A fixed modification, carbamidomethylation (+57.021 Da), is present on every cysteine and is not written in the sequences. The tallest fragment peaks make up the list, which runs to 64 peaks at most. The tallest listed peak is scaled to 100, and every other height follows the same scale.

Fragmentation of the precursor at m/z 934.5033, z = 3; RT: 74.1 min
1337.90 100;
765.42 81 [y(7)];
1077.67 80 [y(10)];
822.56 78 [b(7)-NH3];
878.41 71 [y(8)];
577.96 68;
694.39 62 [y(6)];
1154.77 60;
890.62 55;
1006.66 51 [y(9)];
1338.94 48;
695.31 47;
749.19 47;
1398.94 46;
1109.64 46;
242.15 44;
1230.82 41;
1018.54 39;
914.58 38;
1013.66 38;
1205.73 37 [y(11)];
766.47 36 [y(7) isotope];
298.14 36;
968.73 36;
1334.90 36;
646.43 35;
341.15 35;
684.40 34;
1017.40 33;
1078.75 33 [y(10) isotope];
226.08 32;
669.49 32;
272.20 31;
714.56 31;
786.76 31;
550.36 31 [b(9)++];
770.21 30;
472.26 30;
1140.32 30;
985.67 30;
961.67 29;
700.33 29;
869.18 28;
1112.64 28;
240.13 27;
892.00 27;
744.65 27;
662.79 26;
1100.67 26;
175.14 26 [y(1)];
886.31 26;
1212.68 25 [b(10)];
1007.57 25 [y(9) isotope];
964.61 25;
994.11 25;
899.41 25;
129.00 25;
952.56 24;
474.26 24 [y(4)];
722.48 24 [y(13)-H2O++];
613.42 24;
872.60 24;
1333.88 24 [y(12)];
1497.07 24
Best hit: KVILQEQM[Oxidation]LLQQQQAQLAGYAVER, probability 99%
Elemental formula: C122H205N35O38S | Bond coverage: 11 of 23 | Protein match: Zinc finger (CCCH type) motif-containing protein (TGME49_218300, S8G8U4) | Precursor neutral mass: 2800.488 Da

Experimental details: The biological material was derived from Toxoplasma gondii. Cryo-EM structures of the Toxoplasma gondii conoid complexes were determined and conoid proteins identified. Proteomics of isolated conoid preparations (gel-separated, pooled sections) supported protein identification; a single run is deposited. Proteins were proteolysed with trypsin. The spectra were recorded on Orbitrap Eclipse. Low-resolution MS/MS; allow 0.5 m/z on fragment masses.